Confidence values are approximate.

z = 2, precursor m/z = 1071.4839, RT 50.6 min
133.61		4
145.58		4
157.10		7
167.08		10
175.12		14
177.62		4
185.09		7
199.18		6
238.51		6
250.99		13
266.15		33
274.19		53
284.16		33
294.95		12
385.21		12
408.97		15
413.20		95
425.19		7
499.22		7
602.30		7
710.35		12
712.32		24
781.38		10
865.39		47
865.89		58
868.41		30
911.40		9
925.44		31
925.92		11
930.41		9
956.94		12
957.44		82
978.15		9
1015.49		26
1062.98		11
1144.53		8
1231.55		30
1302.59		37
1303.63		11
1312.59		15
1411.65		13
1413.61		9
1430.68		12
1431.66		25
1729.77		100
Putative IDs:
1. PSVEPSDQASEFSASFSDVR [confident, 99%]
Mods: none | Chemical formula: C91H136N24O36 | Monoisotopic mass: 2140.9549 Da | Precursor mass error: -0.8 ppm | Matched intensity: 70% | Bond coverage: 13 of 19 | From protein: Lariat debranching enzyme (DBR1, Q9UK59) | Location: 450-469 | Residues the ladder does not order: P1-S2, P5-D7, S15-D18
Marked peaks: y_1 (175.12); y_2 (274.19); y_6 (710.35); y_7 (781.38); y_8 (868.41); y_9 (1015.49); y_10 (1144.53); y_11 (1231.55); y_12 (1302.59); y_13 (1430.68); y_16 (1729.77); y_16(2+) (865.39); b_2 (185.09); b_3 (284.16); b_4 (413.20); b_7 (712.32); b_9 (911.40); y_13-17 (1413.61); b_2-18 (167.08); b_3-18 (266.15); a_2 (157.10); a_4 (385.21); parent-17(2+) (1062.98); internal-PSDQA (499.22); y_16(2+)+i (865.89)

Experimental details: The specimen is from Homo sapiens. Fragmentation = HCD.